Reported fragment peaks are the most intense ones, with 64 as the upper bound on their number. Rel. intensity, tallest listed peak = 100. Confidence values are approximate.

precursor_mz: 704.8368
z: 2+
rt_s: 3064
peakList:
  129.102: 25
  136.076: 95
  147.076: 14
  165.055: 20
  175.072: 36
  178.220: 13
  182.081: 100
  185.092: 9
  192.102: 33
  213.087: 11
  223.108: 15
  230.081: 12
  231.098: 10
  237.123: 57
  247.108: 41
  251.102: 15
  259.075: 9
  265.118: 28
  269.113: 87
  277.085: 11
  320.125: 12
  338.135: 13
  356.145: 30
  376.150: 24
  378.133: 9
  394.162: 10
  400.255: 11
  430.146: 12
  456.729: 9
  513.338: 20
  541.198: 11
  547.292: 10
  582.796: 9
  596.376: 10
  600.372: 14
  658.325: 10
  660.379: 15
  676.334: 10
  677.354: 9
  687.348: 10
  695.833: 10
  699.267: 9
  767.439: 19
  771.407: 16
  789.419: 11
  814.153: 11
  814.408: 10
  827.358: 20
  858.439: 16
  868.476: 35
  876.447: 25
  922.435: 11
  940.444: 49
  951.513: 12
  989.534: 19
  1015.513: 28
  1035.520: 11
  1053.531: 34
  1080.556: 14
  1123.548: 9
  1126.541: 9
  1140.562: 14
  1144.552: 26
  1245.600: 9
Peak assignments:
y1 +Y: 182.081
y2 +S: 269.113
y3 +S: 356.145
y8: 868.476
y9 +M(ox): 1015.513
y10 +E: 1144.552
y11 +T: 1245.600
b2 +YT: 265.118
b3 +E: 394.162
b4 +M(ox): 541.198
b6 +TG: 699.267
b7 +K: 827.358
b8 +L: 940.444
b9 +I: 1053.531
b10 +S: 1140.562
y2-18: 251.102
y3-18: 338.135
y9-64: 951.513
y10-64: 1080.556
y10-18: 1126.541
b2-18: 247.108
b3-18: 376.150
b8-64: 876.447
b8-18: 922.435
b9-64: 989.534
b9-18: 1035.520
a2: 237.123
p-18(2+): 695.833
int(SS-28): 147.076
int(SS): 175.072
int(TE-18): 213.087
int(TE): 231.098
int(EM(ox)-18): 259.075
int(EM(ox)): 277.085
int(TEM(ox)): 378.133
int(TGKL): 400.255
imm Y: 136.076
Candidates, best first:
1. YTEM(ox)TGKLISSY | 0.99
Modifications: oxidation on M4
Chemical formula: C62H97N13O22S
Monoisotopic mass: 1407.6592 Da
Error: -0.1 ppm
Matched intensity: 72%
Protein's organism: Homo sapiens
Precursor neutral mass: 1407.659 Da
Residues whose order the peaks leave open: T5-G6

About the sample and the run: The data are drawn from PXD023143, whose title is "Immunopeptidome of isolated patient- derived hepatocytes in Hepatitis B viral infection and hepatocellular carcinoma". The sample under study is from Homo sapiens. Sample conditions: extract: HLA-I bound peptides (immunoprecipitation). The samples were not digested with a protease. Which instrument and fragmentation? Orbitrap Fusion Lumos and HCD.